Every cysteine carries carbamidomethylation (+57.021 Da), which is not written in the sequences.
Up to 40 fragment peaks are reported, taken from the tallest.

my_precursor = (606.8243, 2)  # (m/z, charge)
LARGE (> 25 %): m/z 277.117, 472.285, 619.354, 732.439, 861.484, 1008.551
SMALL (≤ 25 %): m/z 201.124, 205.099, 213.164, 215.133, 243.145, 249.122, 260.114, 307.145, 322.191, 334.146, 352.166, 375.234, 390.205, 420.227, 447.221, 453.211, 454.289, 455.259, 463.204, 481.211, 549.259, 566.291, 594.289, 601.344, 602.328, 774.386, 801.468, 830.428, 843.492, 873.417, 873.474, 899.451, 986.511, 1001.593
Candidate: GFFELFPTVR
Posterior probability: 0.99
Molecular formula: C60H85N13O14 | Theoretical neutral mass: 1211.6339 Da | Precursor error: +0.1 ppm | Intensity explained: 83% | Organism: Oncorhynchus mykiss | Measured neutral mass: 1211.634 Da
Peaks accounted for: 201.124 is internal-TV, 205.099 is b2, 249.122 is internal-FE-CO, 277.117 is internal-FE, 352.166 is b3, 375.234 is y3, 390.205 is internal-FEL, 453.211 is a4, 455.259 is y4-NH3, 472.285 is y4, 481.211 is b4, 594.289 is b5, 601.344 is y5-H2O, 602.328 is y5-NH3, 619.354 is y5, 732.439 is y6, 861.484 is y7, 1008.551 is y8

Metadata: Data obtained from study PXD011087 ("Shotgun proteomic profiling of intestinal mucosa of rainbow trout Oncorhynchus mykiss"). Origin (species): Oncorhynchus mykiss. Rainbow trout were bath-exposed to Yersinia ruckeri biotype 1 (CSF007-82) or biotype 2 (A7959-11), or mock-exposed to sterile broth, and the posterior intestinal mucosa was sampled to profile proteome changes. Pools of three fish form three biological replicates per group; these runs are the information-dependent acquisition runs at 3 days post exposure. Recorded for this sample: material: posterior intestinal mucosa; treatment: Yersinia ruckeri biotype 2 (A7959-11) bath exposure; time: 3 days post exposure; extract: FASP tryptic digest. The digesting enzyme was trypsin. Instrument of acquisition: TripleTOF 5600.